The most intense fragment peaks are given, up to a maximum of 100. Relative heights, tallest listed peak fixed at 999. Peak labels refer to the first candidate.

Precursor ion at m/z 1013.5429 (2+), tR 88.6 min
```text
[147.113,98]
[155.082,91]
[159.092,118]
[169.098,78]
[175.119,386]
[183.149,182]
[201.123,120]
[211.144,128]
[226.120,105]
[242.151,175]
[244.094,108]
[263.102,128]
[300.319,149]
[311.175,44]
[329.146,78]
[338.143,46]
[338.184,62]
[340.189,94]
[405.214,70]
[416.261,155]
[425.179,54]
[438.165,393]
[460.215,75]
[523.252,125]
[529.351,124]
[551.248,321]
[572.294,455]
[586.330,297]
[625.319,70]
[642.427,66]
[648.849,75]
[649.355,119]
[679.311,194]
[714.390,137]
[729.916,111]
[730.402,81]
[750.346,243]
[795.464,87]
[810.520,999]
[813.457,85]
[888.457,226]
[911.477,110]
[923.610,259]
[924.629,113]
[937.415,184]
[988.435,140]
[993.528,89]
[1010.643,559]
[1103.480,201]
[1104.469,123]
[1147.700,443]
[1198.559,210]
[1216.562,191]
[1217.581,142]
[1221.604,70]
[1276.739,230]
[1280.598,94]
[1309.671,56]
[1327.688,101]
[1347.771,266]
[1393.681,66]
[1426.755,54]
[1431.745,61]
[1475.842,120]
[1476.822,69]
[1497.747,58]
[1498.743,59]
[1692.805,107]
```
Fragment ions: int(PA) (169.098); y(1) (175.119); int(LP-CO) (183.149); int(SL) (201.123); int(LP) (211.144); int(LQ) (242.151); int(QAE) (329.146); int(HSL) (338.184); int(YLQ) (405.214); y(3) (416.261); int(AEHS) (425.179); b(3) (438.165); a(4) (523.252); y(4) (529.351); b(4) (551.248); y(5) (642.427); b(5) (679.311); y(13)-NH3++ (729.916); b(6) (750.346); y(7) (810.520); y(8) (923.610); y(9) (1010.643); b(9) (1103.480); y(10) (1147.700); b(10)-H2O (1198.559); b(10) (1216.562); y(11) (1276.739); y(12) (1347.771); y(13) (1475.842); b(13) (1497.747); b(13) isotope (1498.743)
Leading candidate: [-17.0265]-QYYLQAEHSLPALIQIR, 99%
Elemental formula: C94H144N24O26
Protein's organism: Mus musculus

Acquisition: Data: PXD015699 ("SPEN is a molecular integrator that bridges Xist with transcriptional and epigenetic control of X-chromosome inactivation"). The sample analysed here came from Mus musculus. Enzyme used for proteolysis: trypsin. Fragmentation was carried out by HCD, with Q Exactive HF-X as the instrument.